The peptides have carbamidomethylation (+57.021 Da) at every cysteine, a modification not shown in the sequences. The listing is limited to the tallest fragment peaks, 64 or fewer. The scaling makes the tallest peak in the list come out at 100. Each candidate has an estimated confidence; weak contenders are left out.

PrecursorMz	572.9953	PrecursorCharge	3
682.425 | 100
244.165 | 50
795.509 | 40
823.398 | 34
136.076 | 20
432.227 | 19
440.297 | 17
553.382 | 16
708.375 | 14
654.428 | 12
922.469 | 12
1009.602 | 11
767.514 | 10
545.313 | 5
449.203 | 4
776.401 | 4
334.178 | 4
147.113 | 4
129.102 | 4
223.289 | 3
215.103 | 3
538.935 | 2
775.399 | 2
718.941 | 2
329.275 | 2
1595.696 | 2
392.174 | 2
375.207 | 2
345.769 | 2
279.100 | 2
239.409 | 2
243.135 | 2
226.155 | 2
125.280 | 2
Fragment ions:
147.11  y1
244.17  y2
375.21  y3
432.23  y4
545.31  y5
708.38  y6
823.40  y7
922.47  y8
440.30  b4
553.38  b5
682.43  b6
795.51  b7
1009.60  b9
129.10  y1-H2O
226.16  y2-H2O
654.43  a6
767.51  a7
215.10  int(VD)
243.14  int(LE)
334.18  int(YIG)
449.20  int(DYIG)
136.08  immonium Y
Likeliest peptide: RLGILEIVDYIGMPK (0.99)
Mods: none
Formula: C79H133N19O21S
Protein: Uncharacterized protein (NVIE_017240, A0A060HKI6)
Residues: 47-61
Protein's organism: Nitrososphaera viennensis
Residues the ladder does not order: R1-I4

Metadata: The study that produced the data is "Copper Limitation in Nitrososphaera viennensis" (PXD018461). The material is from Nitrososphaera viennensis EN76. enzyme=trypsin. Instrument for these spectra: Q Exactive Plus. Charge deconvolution was applied to those fragments whose charge was readable.